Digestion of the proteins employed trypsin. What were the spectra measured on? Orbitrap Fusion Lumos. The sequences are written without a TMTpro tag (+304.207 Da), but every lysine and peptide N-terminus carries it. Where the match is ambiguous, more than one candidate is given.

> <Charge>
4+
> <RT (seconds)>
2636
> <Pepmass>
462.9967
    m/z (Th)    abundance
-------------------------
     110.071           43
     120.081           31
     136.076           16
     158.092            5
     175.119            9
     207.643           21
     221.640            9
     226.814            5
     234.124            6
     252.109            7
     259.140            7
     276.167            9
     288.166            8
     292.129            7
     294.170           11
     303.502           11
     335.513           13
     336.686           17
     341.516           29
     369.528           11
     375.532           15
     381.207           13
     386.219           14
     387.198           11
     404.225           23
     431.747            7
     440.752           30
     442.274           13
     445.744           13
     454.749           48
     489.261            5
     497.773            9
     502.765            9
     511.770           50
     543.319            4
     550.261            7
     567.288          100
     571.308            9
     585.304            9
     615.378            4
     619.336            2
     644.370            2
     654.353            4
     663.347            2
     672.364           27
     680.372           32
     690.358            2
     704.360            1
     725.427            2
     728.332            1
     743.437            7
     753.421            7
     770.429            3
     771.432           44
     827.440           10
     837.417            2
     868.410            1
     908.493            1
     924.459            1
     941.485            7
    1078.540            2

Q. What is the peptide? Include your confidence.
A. HTEVHNFIYQTR, probability 99%

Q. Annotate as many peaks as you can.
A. 567.288 -> y(4) | 511.770 -> b(6)++ | 454.749 -> b(5)++ | 771.432 -> b(4) | 110.071 -> imm(H) | 680.372 -> y(5) | 120.081 -> imm(F) | 341.516 -> b(6)+++ | 672.364 -> b(3) | 404.225 -> y(3) | 336.686 -> b(3)++ | 136.076 -> imm(Y) | 386.219 -> b(4)++ | 442.274 -> b(1) | 445.744 -> b(5)-H2O++ | 303.502 -> b(5)+++ | 387.198 -> y(3)-NH3 | 827.440 -> y(6) | 502.765 -> b(6)-H2O++ | 276.167 -> y(2) | 221.640 -> b(1)++ | 175.119 -> y(1) | 585.304 -> b(7)++ | 259.140 -> y(2)-NH3 | 252.109 -> int(HN) | 753.421 -> b(4)-H2O | 550.261 -> y(4)-NH3 | 292.129 -> int(YQ) | 743.437 -> a(4) | 941.485 -> y(7) | 158.092 -> y(1)-NH3 | 654.353 -> b(3)-H2O | 543.319 -> b(2) | 644.370 -> a(3) | 1078.540 -> y(8) | 663.347 -> y(5)-NH3 | 908.493 -> b(5) | 704.360 -> y(11)++ | 924.459 -> y(7)-NH3

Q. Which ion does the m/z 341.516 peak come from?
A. The peak at m/z 341.516 is assigned to b(6)+++, which represents the first 6 residues (HTEVHN), charge 3+.

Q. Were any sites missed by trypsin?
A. None were missed.

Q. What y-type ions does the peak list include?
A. y1, y2, y3, y4, y5, y6, y7, y8 and y11.

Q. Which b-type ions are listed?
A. b1, b2, b3, b4, b5, b6 and b7.